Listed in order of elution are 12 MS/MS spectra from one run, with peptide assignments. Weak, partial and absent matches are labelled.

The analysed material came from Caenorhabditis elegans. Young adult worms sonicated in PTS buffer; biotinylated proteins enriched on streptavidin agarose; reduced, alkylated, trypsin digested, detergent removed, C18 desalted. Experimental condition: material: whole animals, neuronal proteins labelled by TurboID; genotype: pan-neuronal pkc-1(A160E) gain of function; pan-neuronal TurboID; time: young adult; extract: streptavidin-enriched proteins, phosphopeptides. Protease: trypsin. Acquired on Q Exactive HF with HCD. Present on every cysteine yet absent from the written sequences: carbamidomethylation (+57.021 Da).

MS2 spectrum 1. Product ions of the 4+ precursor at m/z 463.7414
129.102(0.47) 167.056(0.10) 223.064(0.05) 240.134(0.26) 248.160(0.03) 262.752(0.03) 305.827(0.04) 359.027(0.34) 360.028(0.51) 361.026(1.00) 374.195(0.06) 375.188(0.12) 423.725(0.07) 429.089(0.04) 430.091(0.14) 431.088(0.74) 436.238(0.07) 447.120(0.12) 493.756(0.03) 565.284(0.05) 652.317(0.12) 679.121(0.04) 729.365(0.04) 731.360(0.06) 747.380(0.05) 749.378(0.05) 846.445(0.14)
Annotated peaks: y2 +TK 248.160; y4 +ST 436.238; y5 +E 565.284; y6 +S 652.317; y7 +P 749.378; y7++ 375.188; b7 846.445; b7++ 423.725; y1-H2O 129.102; y7-H2O 731.360; b2-H2O 240.134; b9-H2O++ 493.756
Peptide call: EKPPKEHSAVPSESTTK - 0.90

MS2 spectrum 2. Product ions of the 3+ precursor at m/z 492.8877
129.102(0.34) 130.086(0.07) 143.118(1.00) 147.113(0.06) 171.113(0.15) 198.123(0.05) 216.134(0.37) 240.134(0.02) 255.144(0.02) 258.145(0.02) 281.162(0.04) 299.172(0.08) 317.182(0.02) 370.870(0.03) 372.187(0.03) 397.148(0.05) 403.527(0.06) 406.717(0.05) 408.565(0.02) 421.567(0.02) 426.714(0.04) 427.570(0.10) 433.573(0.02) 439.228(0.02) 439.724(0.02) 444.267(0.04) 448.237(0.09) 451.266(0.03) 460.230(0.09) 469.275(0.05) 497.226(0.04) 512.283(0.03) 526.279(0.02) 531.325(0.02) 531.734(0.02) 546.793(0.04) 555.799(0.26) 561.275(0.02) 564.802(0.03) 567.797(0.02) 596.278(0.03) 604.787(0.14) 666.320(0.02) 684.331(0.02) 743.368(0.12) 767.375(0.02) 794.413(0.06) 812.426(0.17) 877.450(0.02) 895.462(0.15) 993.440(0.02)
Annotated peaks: y1 +K 147.113; y4 +RVE 531.325; b2 +GI 171.113; b3 +S 258.145; y1-H2O 129.102; y1-NH3 130.086; y7-H3PO4 812.426; y7-H3PO4++ 406.717; y8-H3PO4 993.440; y8-H3PO4++ 497.226; y9-H3PO4++ 561.275; y10-H3PO4++ 604.787; b3-H2O 240.134; b5-H3PO4 469.275; a2 143.118; precursor-H3PO4+++ 460.230; SK-H2O internal 198.123; SK internal 216.134; SKT[Phospho] internal 397.148
Peptide call: GISKT[Phospho]PS[Phospho]DRVEK - 0.98

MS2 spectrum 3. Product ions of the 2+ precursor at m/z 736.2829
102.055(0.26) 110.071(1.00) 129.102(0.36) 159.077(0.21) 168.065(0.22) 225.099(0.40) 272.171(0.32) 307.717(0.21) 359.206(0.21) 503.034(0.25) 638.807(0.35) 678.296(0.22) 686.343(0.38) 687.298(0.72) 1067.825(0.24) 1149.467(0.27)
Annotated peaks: y2 +PR 272.171; y3 +S 359.206; y6 +PTE 686.343; b2 +HS 225.099; precursor-H3PO4++ 687.298; imm E 102.055; imm H 110.071
Peptide call: HSS[Phospho]LGGS[Phospho]PTESPR - 0.85

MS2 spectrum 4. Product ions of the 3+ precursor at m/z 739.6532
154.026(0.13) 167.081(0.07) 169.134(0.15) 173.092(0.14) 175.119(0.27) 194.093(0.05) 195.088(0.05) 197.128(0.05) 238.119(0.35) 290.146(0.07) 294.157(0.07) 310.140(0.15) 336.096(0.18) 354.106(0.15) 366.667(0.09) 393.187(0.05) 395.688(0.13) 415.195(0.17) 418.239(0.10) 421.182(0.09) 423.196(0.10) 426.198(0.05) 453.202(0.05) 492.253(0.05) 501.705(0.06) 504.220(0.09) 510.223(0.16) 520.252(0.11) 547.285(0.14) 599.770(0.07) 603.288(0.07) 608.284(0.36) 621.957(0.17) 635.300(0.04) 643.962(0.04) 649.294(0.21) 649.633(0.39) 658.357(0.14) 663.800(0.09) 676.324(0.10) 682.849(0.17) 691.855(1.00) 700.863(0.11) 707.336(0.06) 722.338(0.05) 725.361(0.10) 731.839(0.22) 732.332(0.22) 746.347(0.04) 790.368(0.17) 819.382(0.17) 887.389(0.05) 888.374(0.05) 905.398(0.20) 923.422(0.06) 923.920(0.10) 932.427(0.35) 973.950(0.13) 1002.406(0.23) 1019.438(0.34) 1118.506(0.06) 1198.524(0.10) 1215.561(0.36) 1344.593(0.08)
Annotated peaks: y1 +R 175.119; y2 +D 290.146; y3 +K 418.239; y4 +E 547.285; y5 +E 676.324; y6 +N 790.368; y6++ 395.688; y7 +D 905.398; y7++ 453.202; y8 +N 1019.438; y8++ 510.223; y9 +V 1118.506; y10 +P 1215.561; y10++ 608.284; y11 +E 1344.593; y12++ +V 722.338; y14++ +GH 819.382; y16++ +PE 932.427; y16+++ 621.957; b2 +AT 173.092; b3 +T[Phospho] 354.106; b9++ 501.705; b11 +PV 1198.524; y7-H2O 887.389; y7-NH3 888.374; y11-H2O++ 663.800; y16-H2O++ 923.422; y16-NH3++ 923.920; y17-H3PO4++ 973.950; b3-H2O 336.096; PV-CO internal 169.134; GH internal 195.088; PV internal 197.128; GHV internal 294.157; PEGH internal 421.182; EGHV internal 423.196; PVND internal 426.198; PEGHV internal 520.252; PEGHVE internal 649.294
Peptide call: ATT[Phospho]PEGHVEPVNDNEEKDR - 0.99

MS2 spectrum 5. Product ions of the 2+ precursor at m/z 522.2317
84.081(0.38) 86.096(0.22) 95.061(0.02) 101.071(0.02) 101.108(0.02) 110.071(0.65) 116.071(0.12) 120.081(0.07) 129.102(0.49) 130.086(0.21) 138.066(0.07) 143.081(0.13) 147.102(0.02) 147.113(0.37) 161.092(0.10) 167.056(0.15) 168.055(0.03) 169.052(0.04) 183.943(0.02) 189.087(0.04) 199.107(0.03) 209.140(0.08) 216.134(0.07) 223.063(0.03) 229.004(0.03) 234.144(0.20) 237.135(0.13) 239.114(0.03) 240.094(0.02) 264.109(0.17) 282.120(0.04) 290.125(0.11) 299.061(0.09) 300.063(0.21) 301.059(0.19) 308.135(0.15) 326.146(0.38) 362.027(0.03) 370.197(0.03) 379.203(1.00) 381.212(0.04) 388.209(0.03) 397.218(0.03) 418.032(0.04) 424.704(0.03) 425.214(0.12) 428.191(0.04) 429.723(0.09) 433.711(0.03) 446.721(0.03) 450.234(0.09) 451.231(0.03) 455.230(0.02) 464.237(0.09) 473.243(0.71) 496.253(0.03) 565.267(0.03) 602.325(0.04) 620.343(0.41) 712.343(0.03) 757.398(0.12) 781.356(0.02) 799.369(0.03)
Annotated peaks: y1 +K 147.113; y2 +S 234.144; y3 +F 381.212; y7++ 428.191; b2 +ST 189.087; b3 +H 326.146; b4 +V 425.214; b5 +A 496.253; y1-H2O 129.102; y1-NH3 130.086; y2-H2O 216.134; y4-H3PO4 450.234; y6-H3PO4 620.343; y7-H3PO4 757.398; y7-H3PO4++ 379.203; y8-H3PO4++ 429.723; b3-H2O 308.135; b6-H3PO4 565.267; b7-H3PO4 712.343; b8-H3PO4 799.369; a2 161.092; a4 397.218; precursor-H3PO4++ 473.243; HV-CO internal 209.140; HV internal 237.135; TH internal 239.114; imm K-NH3 84.081; imm K 101.108; imm H 110.071; imm F 120.081
Peptide call: STHVAS[Phospho]FSK - 0.99

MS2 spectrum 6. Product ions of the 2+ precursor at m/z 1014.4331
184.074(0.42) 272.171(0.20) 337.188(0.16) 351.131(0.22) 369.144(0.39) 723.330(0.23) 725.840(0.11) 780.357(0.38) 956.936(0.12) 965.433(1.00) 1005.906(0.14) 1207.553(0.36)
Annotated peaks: y2 +PR 272.171; y6 723.330; y7 +G 780.357; y12 1207.553; y14++ +KD 725.840; precursor-H3PO4++ 965.433; precursor-NH3++ 1005.906
Peptide call: [Gln->pyro-Glu]-QAS[Phospho]LDKDGGNAQGYSSNPR - 0.90

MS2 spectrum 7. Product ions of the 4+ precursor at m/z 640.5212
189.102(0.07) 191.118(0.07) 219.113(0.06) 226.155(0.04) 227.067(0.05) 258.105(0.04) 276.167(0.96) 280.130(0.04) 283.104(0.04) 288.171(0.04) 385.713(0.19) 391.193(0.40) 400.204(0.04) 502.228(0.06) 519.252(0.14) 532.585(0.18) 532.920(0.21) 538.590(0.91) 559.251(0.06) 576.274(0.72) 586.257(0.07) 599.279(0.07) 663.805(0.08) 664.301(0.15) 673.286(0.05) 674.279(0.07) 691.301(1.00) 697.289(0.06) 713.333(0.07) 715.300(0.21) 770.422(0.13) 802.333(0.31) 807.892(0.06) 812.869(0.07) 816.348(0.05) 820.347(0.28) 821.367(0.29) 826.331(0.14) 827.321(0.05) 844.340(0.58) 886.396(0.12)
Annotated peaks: y2 +TR 276.167; y3 +D 391.193; y4 +Q 519.252; y5 +G 576.274; y6 +D 691.301; y7 +E 820.347; b5 586.257; b6 +E 715.300; b7 +E 844.340; b10++ +PKQ 599.279; b11++ +E 663.805; b12++ +V 713.333; y4-NH3 502.228; y5-NH3 559.251; y5-NH3++ 280.130; y6-H2O 673.286; y6-NH3 674.279; y7-H2O 802.333; b2-NH3 227.067; b6-H2O 697.289; b7-H2O 826.331; b7-NH3 827.321; a7 816.348; PK internal 226.155
Peptide call: ENREGEEPKQEVS[Phospho]FEDGQDTR - 0.99

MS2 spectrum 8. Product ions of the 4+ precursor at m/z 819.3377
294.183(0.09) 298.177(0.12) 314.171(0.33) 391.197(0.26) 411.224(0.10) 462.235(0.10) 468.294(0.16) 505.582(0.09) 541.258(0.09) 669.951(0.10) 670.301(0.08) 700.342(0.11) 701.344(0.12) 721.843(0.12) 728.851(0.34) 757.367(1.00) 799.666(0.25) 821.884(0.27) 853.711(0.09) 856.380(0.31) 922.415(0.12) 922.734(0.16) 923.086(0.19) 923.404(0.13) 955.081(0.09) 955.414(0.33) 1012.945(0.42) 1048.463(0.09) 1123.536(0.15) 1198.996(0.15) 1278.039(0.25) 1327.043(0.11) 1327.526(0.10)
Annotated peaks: y4 468.294; y12++ 700.342; y13++ +G 728.851; y14++ +G 757.367; y15++ +E 821.884; b3 +LAE 314.171; b4 +P 411.224; y25-H3PO4++ 1327.043; PPV internal 294.183
Peptide call: LAEPIS[Phospho]AGDEADS[Phospho]ESEGGGGEEHHERPPVR - 0.35; LAEPIS[Phospho]AGDEADSES[Phospho]EGGGGEEHHERPPVR - 0.30; LAEPISAGDEADS[Phospho]ES[Phospho]EGGGGEEHHERPPVR - 0.20
These differ only in where the modification sits.

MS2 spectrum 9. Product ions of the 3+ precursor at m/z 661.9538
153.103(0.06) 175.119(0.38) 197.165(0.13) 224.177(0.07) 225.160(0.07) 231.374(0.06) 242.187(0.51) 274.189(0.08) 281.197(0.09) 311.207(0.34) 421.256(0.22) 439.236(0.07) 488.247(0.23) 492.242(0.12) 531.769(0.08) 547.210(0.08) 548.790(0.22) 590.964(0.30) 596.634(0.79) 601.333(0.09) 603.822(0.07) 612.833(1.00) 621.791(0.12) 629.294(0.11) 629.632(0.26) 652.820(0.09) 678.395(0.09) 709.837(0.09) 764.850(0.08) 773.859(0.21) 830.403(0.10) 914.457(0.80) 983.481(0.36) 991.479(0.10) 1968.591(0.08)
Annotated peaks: y1 +R 175.119; y2 +V 274.189; y3 +F 421.256; y5 +EK 678.395; b2 +KL 242.187; y8-H3PO4 991.479; y9-H3PO4++ 531.769; b2-H2O 224.177; b2-NH3 225.160; precursor-H3PO4+++ 629.294
Peptide call: KLESAQS[Phospho]ADS[Phospho]EEKFVR - 0.50; KLES[Phospho]AQSADS[Phospho]EEKFVR - 0.35; KLES[Phospho]AQS[Phospho]ADSEEKFVR - 0.05
These differ only in where the modification sits.

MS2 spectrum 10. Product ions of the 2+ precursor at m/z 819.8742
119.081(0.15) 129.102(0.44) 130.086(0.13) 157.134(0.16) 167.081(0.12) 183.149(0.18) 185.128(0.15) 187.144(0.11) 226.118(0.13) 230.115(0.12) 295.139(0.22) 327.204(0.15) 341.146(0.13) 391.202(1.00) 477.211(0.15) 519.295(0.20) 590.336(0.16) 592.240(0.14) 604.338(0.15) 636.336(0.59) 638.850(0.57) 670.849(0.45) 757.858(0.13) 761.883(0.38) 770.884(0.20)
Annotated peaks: y3 +PM[Oxidation]K 391.202; y4 +K 519.295; y5 +A 590.336; y11++ 636.336; y1-H2O 129.102; y1-NH3 130.086; y3-CH4SO 327.204; y11-CH4SO++ 604.338; y12-H3PO4++ 670.849; precursor-H3PO4++ 770.884; LA-CO internal 157.134; LA internal 185.128; PQ internal 226.118; PQD internal 341.146
Peptide call: EAS[Phospho]PQDDLLAKPM[Oxidation]K - 0.90

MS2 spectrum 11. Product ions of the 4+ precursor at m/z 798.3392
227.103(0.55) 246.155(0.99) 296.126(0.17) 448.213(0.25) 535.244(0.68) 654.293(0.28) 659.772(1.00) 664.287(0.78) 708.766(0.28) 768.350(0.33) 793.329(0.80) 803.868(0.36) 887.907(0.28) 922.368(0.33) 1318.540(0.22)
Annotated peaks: y2 +AR 246.155; y4 +SD 448.213; y5 +S 535.244; y6 +E 664.287; y7 +E 793.329; y8 +E 922.368; b12++ 654.293; b14++ +ID 768.350; b15++ +A 803.868; b17++ +PA 887.907; y12-H3PO4 1318.540; y12-H3PO4++ 659.772; PE internal 227.103
Peptide call: HKDGTPIQDGEEIDAPAPES[Phospho]TEEESSDAR - 0.70; HKDGTPIQDGEEIDAPAPEST[Phospho]EEESSDAR - 0.20
These differ only in where the modification sits.

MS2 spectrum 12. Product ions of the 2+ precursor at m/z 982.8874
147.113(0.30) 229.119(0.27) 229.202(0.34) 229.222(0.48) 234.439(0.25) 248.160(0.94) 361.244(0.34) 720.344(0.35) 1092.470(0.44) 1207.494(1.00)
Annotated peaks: y1 +K 147.113; y2 +T 248.160; y3 +L 361.244; y6 +DED 720.344; y9 +EEN 1092.470; y10 +D 1207.494; b2 +LD 229.119
Peptide call: LDFS[Phospho]SQDEENDEDLTK - 0.60; LDFSS[Phospho]QDEENDEDLTK - 0.25
These differ only in where the modification sits.